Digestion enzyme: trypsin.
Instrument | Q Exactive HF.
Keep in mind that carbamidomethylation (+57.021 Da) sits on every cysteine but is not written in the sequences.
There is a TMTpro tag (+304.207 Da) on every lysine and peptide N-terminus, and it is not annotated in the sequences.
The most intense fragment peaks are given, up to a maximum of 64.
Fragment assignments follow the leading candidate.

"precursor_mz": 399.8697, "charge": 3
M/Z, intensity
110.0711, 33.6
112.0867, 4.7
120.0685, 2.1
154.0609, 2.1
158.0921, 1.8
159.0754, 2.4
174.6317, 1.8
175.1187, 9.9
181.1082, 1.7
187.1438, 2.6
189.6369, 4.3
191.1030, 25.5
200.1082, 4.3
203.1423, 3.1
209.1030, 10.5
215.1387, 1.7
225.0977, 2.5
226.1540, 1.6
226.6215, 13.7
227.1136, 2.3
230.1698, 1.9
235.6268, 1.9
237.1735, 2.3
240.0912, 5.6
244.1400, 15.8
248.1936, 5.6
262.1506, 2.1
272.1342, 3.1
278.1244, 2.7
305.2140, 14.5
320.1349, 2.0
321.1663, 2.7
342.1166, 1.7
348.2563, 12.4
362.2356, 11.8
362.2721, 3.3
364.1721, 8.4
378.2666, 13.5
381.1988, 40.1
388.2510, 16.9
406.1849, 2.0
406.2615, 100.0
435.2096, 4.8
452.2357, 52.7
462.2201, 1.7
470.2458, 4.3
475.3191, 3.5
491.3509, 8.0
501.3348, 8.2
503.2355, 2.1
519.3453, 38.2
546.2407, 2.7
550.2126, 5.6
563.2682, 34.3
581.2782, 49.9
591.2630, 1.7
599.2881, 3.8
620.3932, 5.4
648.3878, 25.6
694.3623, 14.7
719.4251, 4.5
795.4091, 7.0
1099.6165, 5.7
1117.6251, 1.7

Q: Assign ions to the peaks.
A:
175.1187  y1 +R
342.1166  y2 +S(ph)
240.0912  y3++ +H
550.2126  y4 +A
406.2615  b1 +T
519.3453  b2 +I
648.3878  b3 +E
719.4251  b4 +A
158.0921  y1-NH3
244.1400  y2-H3PO4
381.1988  y3-H3PO4
191.1030  y3-H3PO4++
452.2357  y4-H3PO4
226.6215  y4-H3PO4++
581.2782  y5-H3PO4
694.3623  y6-H3PO4
501.3348  b2-H2O
503.2355  b6-H2O++
378.2666  a1
491.3509  a2
620.3932  a3
181.1082  AH-CO internal
209.1030  AH internal
110.0711  imm. H
112.0867  imm. R-NH3
305.2140  whole tag

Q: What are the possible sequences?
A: TIEAHS(ph)R
Probability correct: 0.99
Could also be: none

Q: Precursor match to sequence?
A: The error is -0.2 ppm, given a calculated m/z of 399.8698.